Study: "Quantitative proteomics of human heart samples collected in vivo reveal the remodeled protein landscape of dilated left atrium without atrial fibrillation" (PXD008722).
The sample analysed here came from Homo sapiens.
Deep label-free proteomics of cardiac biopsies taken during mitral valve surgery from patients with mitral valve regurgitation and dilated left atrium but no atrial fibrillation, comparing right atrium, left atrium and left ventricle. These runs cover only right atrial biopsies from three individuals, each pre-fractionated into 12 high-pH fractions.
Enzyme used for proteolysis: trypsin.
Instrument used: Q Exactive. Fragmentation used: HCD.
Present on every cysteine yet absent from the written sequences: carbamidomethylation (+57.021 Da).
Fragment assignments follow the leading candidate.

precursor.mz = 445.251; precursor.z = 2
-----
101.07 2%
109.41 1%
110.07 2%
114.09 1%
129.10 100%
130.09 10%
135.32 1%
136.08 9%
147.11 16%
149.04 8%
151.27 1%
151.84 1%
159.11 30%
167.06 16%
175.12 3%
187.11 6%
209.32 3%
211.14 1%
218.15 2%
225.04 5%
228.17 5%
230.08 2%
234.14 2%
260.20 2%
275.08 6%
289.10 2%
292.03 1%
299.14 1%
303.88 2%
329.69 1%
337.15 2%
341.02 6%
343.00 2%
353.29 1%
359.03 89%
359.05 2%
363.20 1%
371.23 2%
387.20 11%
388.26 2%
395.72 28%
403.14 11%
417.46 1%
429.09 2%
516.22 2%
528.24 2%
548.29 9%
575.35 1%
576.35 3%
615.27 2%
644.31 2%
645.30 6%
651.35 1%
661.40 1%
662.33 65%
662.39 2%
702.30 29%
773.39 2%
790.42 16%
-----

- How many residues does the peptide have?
  It contains 7 residues.

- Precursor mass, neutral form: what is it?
  By the relation M = (m/z − 1.00728) × 2, M is 888.487 Da.

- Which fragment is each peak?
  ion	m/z
imm(Q)	101.07
y1-H2O	129.10
y1-NH3	130.09
y1	147.11
b2-NH3	211.14
b2	228.17
y2	260.20
y3-NH3	371.23
y6-NH3++	387.20
y3	388.26
y6++	395.72
int(NCQ)	403.14
int(NCQL)	516.22
y4	548.29
y5-NH3	645.30
y5	662.33
y6-NH3	773.39
y6	790.42

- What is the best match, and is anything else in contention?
  VKNCQLK, 99%

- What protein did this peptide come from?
  Titin (TTN, Q8WZ42), residues 9643 to 9649.